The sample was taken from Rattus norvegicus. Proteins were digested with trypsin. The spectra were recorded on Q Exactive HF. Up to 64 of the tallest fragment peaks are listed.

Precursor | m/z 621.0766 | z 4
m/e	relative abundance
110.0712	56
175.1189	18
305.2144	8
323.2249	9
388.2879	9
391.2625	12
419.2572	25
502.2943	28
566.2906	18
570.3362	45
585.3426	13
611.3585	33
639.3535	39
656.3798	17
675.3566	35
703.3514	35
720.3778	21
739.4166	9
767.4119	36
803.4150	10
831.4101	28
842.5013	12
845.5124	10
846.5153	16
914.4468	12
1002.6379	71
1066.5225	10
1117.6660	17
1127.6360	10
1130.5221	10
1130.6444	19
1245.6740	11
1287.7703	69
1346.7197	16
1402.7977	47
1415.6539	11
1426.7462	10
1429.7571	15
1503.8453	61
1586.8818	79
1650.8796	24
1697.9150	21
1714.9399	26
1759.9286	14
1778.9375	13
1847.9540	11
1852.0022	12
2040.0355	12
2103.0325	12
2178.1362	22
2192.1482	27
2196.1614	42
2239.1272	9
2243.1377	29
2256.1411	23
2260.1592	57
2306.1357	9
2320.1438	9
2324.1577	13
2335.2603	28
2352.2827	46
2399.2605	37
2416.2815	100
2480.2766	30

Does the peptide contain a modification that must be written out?
Yes. Modification entry: a TMTpro tag on the N-terminus, oxidation on M2, oxidation on M5 and a TMTpro tag on K11.

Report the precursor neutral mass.
First m/z − 1.00728, then × 4: 2480.277 Da.

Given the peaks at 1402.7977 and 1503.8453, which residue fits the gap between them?
Difference 101.0476, in line with threonine (T) (residue mass 101.0477).

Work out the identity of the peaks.
175.1189 is y1, 570.3362 is y5, 1002.6379 is y6, 1117.6660 is y7, 1287.7703 is y9, 1402.7977 is y10, 1503.8453 is y11, 1650.8796 is y12, 1778.9375 is y13, 419.2572 is b1, 566.2906 is b2, 703.3514 is b3, 831.4101 is b4, 1586.8818 is y12-CH4SO, 1714.9399 is y13-CH4SO, 1852.0022 is y14-CH4SO, 502.2943 is b2-CH4SO, 639.3535 is b3-CH4SO, 767.4119 is b4-CH4SO, 914.4468 is b5-CH4SO, 1130.5221 is b7-CH4SO, 1415.6539 is b10-CH4SO, 1847.9540 is b11-CH4SO, 391.2625 is a1, 675.3566 is a3, 803.4150 is a4, 110.0712 is Imm-H, 305.2144 is cleaved tag

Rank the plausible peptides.
[+304.2071]-NM[+15.9949]HQM[+15.9949]TDGLDK[+304.2071]PGQIR (firm)

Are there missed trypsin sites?
No site was missed.

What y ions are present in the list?
y1, y5, y6, y7, y9, y10, y11, y12 and y13.